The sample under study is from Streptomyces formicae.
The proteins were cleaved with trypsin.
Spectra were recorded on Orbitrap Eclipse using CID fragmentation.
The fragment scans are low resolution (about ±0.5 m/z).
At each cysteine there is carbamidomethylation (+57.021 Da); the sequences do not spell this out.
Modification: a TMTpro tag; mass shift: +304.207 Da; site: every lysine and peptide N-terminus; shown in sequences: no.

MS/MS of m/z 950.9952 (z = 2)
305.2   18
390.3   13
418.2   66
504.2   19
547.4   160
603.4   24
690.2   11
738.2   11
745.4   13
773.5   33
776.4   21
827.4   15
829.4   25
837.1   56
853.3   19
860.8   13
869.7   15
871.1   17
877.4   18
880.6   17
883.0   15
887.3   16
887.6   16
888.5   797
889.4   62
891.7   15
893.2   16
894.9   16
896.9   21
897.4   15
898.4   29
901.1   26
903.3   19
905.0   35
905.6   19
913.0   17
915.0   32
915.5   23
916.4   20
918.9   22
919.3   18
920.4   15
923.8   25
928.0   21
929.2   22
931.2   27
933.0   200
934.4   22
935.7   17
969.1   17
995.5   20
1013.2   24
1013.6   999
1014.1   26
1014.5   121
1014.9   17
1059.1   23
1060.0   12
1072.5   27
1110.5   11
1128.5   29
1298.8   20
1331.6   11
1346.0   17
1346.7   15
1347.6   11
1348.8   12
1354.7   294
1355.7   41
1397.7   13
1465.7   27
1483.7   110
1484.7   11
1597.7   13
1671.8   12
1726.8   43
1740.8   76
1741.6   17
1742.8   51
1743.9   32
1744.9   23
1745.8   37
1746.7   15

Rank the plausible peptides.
{"LEPEDPSPEVTVER": "99%"}

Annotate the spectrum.
* 1013.6 = y(9)
* 888.5 = b(5)
* 1354.7 = y(12)
* 547.4 = b(2)
* 1483.7 = y(13)
* 418.2 = b(1)
* 889.4 = b(5) 13C
* 1726.8 = b(13)
* 1355.7 = y(12) 13C
* 773.5 = b(4)
* 1128.5 = y(10)
* 898.4 = y(8)-H2O
* 1072.5 = b(7)
* 1465.7 = y(13)-H2O
* 829.4 = y(7)
* 603.4 = y(5)
* 1298.8 = b(9)
* 1397.7 = b(10)
* 1484.7 = y(13) 13C

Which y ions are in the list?
y5, y7, y9, y10, y12 and y13.